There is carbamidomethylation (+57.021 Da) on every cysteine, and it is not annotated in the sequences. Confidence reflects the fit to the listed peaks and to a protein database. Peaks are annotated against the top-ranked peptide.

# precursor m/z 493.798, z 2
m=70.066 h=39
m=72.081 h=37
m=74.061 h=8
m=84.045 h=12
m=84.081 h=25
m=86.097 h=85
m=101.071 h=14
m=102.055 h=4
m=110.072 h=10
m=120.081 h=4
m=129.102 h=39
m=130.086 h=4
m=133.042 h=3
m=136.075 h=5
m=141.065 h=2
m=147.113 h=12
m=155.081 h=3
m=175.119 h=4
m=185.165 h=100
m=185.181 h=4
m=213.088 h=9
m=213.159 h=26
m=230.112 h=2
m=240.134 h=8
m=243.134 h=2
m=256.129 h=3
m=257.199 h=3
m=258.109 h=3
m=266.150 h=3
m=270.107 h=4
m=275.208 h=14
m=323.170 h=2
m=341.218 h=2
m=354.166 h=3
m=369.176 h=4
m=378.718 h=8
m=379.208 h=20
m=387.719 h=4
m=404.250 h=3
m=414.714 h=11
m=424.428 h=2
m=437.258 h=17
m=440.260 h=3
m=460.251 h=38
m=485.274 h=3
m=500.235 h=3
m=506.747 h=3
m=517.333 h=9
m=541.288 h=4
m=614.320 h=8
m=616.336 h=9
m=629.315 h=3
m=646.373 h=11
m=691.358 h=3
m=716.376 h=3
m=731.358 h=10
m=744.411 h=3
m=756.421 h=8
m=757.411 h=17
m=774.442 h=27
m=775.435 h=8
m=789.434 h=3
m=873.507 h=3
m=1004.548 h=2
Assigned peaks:
m/z 147.113: y1+ +K
m/z 275.208: y2+ +K
m/z 404.250: y3+ +E
m/z 517.333: y4+ +L
m/z 646.373: y5+ +E
m/z 774.442: y6+ +Q
m/z 387.719: y6++
m/z 873.507: y7+ +V
m/z 437.258: y7++
m/z 213.159: b2+ +LV
m/z 341.218: b3+ +Q
m/z 129.102: y1-H2O+
m/z 130.086: y1-NH3+
m/z 257.199: y2-H2O+
m/z 756.421: y6-H2O+
m/z 757.411: y6-NH3+
m/z 378.718: y6-H2O++
m/z 379.208: y6-NH3++
m/z 185.165: a2+
m/z 230.112: int QE-CO
m/z 243.134: int EL
m/z 258.109: int QE
m/z 500.235: int QELE
m/z 72.081: imm(V)
m/z 84.045: imm(E-H2O)
m/z 84.081: imm(K-NH3)
m/z 86.097: imm(L/I)
m/z 101.071: imm(Q)
m/z 102.055: imm(E)
Candidates:
  LVQELEKK, 99%
Modified residues: none
Calculated monoisotopic mass: 985.5808 Da
Intensity explained: 69%
Bonds covered: 7 of 7
Protein match: 40S ribosomal protein S7 (TGGT1_239100, A0A125YZ18)
Protein positions: 83-90
Protein's organism: Toxoplasma gondii
Order not shown by the fragments: none

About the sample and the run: The sample comes from Toxoplasma gondii GT1. Proteolysis: trypsin. The experiment used Q Exactive Plus as its mass spectrometer.